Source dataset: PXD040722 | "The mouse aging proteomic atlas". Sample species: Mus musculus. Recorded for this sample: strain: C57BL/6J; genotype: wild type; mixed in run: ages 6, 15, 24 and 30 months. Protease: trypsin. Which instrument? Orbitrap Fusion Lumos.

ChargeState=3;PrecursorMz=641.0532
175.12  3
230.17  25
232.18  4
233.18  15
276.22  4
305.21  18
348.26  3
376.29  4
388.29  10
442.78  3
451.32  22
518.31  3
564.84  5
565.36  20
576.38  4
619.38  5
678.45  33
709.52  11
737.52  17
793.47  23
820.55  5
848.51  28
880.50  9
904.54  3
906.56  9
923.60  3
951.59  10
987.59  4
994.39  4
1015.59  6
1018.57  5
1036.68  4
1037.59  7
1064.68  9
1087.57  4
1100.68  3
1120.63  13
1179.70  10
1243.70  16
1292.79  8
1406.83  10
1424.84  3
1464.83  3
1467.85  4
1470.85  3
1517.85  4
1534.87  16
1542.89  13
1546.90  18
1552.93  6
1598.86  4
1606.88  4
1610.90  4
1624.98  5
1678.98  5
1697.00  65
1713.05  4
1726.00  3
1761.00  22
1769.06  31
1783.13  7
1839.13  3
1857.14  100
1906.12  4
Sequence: [TMTpro]-K[TMTpro]M[Oxidation]MLDLNK[TMTpro]
Conf.: firm, 98%
Modifications: a TMTpro tag on the N-terminus, a TMTpro tag on K1, oxidation on M2 and a TMTpro tag on K8
Theoretical neutral mass: 1920.1358 Da
Intensity explained: 35%
Bond coverage: 7 of 7
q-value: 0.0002
From protein: Trifunctional enzyme subunit beta, mitochondrial (Hadhb, Q99JY0)
Residues: 182-189
Precursor neutral mass: 1920.138 Da
Stretches of unproven order: none
Interpreted peaks: 305.21 whole tag; 442.78 b2(2+); 451.32 y1; 564.84 b4(2+); 565.36 y2; 678.45 y3; 709.52 a1; 737.52 b1; 793.47 y4; 820.55 b2-CH4SO; 906.56 y5; 951.59 b3-CH4SO; 987.59 a3; 1015.59 b3; 1037.59 y6; 1064.68 b4-CH4SO; 1120.63 y7-CH4SO; 1179.70 b5-CH4SO; 1243.70 b5; 1292.79 b6-CH4SO; 1406.83 b7-CH4SO